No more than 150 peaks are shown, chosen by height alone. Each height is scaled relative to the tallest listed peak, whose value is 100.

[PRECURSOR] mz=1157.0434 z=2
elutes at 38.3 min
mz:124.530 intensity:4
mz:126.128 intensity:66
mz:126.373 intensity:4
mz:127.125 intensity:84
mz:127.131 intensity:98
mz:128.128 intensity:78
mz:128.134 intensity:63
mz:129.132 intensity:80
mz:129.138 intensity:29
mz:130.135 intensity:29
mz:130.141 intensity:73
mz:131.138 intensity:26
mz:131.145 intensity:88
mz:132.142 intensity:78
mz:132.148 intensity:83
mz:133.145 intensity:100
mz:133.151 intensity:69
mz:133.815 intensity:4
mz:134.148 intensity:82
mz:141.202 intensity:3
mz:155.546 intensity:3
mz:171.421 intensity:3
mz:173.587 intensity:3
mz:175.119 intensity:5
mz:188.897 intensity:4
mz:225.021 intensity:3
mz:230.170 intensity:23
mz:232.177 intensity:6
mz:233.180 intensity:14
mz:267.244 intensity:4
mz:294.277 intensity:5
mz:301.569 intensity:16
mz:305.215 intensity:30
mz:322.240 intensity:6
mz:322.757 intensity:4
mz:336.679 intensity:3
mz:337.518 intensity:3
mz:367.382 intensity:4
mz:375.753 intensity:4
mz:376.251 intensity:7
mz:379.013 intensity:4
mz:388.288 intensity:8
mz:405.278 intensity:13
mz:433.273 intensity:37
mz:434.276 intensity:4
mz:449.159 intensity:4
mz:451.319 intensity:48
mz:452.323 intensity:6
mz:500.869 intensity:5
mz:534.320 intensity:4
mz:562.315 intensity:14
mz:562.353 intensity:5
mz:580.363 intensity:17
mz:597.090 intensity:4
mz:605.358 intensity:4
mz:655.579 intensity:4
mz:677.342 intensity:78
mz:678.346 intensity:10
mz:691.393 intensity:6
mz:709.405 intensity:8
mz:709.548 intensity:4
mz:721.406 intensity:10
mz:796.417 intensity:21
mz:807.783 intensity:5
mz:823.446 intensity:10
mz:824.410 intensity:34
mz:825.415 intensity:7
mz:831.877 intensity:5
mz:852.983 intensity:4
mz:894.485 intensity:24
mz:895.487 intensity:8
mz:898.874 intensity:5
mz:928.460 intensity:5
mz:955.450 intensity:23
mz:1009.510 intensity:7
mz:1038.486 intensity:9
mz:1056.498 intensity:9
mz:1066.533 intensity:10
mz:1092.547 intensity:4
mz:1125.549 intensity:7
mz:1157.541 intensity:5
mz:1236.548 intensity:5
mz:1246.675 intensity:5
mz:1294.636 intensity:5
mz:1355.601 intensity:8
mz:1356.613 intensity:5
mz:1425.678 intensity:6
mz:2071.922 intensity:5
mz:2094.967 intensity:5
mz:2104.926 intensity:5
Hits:
* [+304.2071]-QEDFMTTM[+15.9949]DANEEK[+304.2071] [99%]
Chemical formula: C84[13C]14H155N19[15N]4O36S2 | Calculated monoisotopic mass: 2312.0798 Da | Share of listed intensity explained: 86% | Cleavages seen: 12 of 13 | Protein: Spectrin beta chain (Sptbn1, A6JQC5) | Location: 1211-1224 | Organism: Rattus norvegicus | Neutral mass: 2312.072 Da | Order not fixed by the main ion series: T7-M8
Peak labels: [(126.13, "reporter ion"), (127.13, "reporter ion"), (127.13, "reporter ion"), (128.13, "reporter ion"), (128.13, "reporter ion"), (129.13, "reporter ion"), (129.14, "reporter ion"), (130.14, "reporter ion"), (130.14, "reporter ion"), (131.14, "reporter ion"), (131.15, "reporter ion"), (132.14, "reporter ion"), (132.15, "reporter ion"), (133.15, "reporter ion"), (133.15, "reporter ion"), (134.15, "reporter ion"), (305.22, "intact tag"), (405.28, "a1"), (433.27, "b1"), (434.28, "b1 isotope"), (451.32, "y1"), (452.32, "y1 isotope"), (534.32, "a2"), (562.32, "b2"), (562.35, "y2-18"), (580.36, "y2"), (677.34, "b3"), (678.35, "b3 isotope"), (691.39, "y3-18"), (709.41, "y3"), (796.42, "a4"), (823.45, "y4"), (824.41, "b4"), (825.42, "b4 isotope"), (894.49, "y5"), (895.49, "y5 isotope"), (955.45, "b5"), (1009.51, "y6"), (1038.49, "b6-18"), (1056.50, "b6"), (1092.55, "y7-64"), (1294.64, "y9-64"), (1355.60, "b9-64"), (1356.61, "b9-64 isotope"), (1425.68, "y10-64")]

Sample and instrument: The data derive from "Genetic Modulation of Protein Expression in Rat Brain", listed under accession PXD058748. Source species: Rattus norvegicus. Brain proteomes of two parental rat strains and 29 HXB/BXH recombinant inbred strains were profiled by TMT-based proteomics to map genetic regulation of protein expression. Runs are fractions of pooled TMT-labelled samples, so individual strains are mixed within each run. Experimental condition: material: whole brain. Proteins were digested with trypsin. Recorded with HCD fragmentation (instrument: Orbitrap Fusion).